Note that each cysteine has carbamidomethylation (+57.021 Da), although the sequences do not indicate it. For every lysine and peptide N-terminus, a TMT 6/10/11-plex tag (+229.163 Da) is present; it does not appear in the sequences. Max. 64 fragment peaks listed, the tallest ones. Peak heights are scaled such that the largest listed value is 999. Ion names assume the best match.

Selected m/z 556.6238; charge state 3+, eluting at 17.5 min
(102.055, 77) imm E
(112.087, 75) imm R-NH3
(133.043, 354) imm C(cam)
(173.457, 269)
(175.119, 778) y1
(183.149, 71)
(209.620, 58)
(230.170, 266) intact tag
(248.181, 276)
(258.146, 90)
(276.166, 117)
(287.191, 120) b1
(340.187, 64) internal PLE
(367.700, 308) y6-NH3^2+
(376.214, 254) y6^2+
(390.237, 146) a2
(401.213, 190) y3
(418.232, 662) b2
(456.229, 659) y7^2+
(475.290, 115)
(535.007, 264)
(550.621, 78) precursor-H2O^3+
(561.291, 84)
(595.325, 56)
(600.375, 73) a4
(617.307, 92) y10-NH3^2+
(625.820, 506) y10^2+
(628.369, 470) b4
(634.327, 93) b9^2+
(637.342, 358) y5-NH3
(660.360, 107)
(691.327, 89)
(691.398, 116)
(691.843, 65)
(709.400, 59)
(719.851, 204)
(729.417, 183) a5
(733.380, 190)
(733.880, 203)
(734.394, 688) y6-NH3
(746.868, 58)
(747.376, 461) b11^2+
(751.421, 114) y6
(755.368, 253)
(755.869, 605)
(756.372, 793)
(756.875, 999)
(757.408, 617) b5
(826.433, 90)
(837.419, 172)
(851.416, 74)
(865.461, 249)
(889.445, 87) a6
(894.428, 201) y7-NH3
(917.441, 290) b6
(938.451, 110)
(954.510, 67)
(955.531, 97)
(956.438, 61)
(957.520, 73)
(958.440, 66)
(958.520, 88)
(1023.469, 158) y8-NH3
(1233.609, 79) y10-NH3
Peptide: GMPLECPPRPER - secure
Chemical formula: C68[13C]4H119N20[15N]O20S2
Theoretical neutral mass: 1666.8486 Da
Precursor mass error: +0.6 ppm
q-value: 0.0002
Protein: Sperm microtubule inner protein 6 (SPMIP6, Q8NCR6)
Species: Homo sapiens
Observed mass: 1666.850 Da

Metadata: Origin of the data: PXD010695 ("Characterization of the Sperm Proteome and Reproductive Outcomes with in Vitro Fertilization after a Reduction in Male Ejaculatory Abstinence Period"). Sample source (organism): Homo sapiens. Sample conditions: material: sperm from semen; clinical group: normal. The digest was prepared with trypsin. Run on Orbitrap Fusion, fragmented with HCD.